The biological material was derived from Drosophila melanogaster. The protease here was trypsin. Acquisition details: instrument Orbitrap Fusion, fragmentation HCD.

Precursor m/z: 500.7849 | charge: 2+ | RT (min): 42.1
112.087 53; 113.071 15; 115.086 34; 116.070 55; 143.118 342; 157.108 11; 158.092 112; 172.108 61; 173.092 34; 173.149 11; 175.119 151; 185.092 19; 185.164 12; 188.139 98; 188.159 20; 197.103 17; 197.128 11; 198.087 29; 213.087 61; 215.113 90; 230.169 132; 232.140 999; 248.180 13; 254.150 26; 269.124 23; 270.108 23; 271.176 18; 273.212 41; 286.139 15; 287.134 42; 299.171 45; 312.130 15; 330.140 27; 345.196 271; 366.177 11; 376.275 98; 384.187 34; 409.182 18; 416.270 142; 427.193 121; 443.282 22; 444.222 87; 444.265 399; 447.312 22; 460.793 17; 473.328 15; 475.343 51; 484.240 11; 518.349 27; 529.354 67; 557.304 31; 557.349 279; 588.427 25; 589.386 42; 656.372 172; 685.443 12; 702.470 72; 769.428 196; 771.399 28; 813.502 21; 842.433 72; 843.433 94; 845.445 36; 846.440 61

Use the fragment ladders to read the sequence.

Given a precursor m/z of 500.7849 and a charge of 2+, the neutral mass equals 999.555 Da.

Series: y; read from: C-terminus; start: water plus a proton (19.018):
y1 175.119: +156.101 = R
y2 232.140: +57.021 = G
y4 444.222: +212.082 = a mass that would fit D + P
y5 557.304: +113.082 = L/I
y6 656.372: +99.068 = V
Gap from the last y ion to MH+: 344.19 = D with the terminal +229.16

From a start of one proton (1.007), the b ions read from the N-terminal end:
b1 345.196: +344.189 = D with the terminal +229.16
b2 444.265: +99.069 = V
b3 557.349: +113.084 = L/I
b5 769.428: +212.079 = a mass that would fit D + P
Last b ion to whole peptide (MH+, less water): 213.12 = a mass that would fit G + R, or N + V

That gives (+229.16)-DVL[212.079 Da]GR; these steps do not settle the rest. L stands for leucine or isoleucine, which have the same mass.

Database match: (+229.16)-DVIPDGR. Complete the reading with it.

212.079 = PD (calculated 212.080)
Its calculated mass is 999.555 Da, and the precursor gives 999.555.

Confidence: 99%
Explained peaks: immonium R-NH3 (112.09); y(1)-H2O (157.11); y(1)-NH3 (158.09); y(1) (175.12); int(PD-CO) (185.09); int(PD) (213.09); y(2)-NH3 (215.11); cleaved tag (230.17); y(2) (232.14); int(PDG) (270.11); y(3)-NH3 (330.14); b(1) (345.20); a(2) (416.27); y(4)-NH3 (427.19); y(4) (444.22); b(2) (444.27); a(3) (529.35); y(5) (557.30); b(3) (557.35); y(6) (656.37); b(5) (769.43)